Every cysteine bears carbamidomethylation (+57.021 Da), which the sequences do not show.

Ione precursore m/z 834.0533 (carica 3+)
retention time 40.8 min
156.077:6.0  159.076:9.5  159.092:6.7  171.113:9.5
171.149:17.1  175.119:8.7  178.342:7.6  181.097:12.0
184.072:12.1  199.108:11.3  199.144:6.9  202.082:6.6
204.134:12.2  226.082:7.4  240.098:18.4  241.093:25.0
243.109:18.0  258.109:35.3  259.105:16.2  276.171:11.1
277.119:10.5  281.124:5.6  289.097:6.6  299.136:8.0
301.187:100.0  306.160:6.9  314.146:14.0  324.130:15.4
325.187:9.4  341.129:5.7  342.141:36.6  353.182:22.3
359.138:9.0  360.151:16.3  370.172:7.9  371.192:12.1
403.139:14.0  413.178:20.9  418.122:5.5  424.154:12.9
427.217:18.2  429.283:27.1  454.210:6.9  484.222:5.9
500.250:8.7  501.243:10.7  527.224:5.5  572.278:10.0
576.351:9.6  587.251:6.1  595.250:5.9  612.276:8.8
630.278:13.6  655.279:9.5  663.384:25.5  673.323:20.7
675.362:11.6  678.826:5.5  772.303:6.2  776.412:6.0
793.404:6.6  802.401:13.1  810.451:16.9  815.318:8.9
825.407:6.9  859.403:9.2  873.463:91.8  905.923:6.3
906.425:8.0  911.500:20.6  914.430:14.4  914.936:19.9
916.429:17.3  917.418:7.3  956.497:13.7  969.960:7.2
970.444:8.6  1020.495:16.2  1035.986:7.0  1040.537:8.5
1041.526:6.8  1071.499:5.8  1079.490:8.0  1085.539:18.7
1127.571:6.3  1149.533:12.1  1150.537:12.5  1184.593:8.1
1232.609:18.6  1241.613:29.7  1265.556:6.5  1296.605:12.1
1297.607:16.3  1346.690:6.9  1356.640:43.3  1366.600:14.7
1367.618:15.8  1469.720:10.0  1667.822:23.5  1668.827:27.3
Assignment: [Carbamyl]-GTGTANQCPTIDGGSETFSFKPGK (0.90)
Mods: carbamylation on the N-terminus
Molecular formula: C105H162N30O39S
Theoretical neutral mass: 2499.1336 Da
Precursor error: +1.8 ppm
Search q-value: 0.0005
Fragment assignments: 301.187 (y3); 1356.640 (y13); 342.141 (b4-H2O); 1241.613 (y12); 1668.827 (y16 iso1); 429.283 (y4); 663.384 (y6); 241.093 (b3-H2O); 1667.822 (y16); 413.178 (b5-H2O); 911.500 (y8); 914.936 (y17++ iso1); 427.217 (PTID internal); 810.451 (y7); 360.151 (b4); 259.105 (b3); 914.430 (y17++); 403.139 (NQC internal); 314.146 (ANQ internal); 204.134 (y2); 184.072 (b2-H2O); 1469.720 (y14); 576.351 (y5); 655.279 (b7-H2O); 359.138 (CPT internal); 815.318 (b8-H2O); 1040.537 (y9); 1184.593 (y11); 906.425 (y17-NH3++ iso1); 825.407 (y16-H2O++); 202.082 (b2); 1127.571 (y10); 905.923 (y17-NH3++); 341.129 (CPT-H2O internal); 527.224 (b6-H2O); 678.826 (y13++)

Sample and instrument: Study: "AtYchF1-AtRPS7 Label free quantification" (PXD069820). The sample was prepared from Arabidopsis thaliana. Experimental condition: material: whole seedlings; time: 11 days old. Digestion was done with trypsin. Spectra were recorded on Orbitrap Fusion Lumos using HCD fragmentation.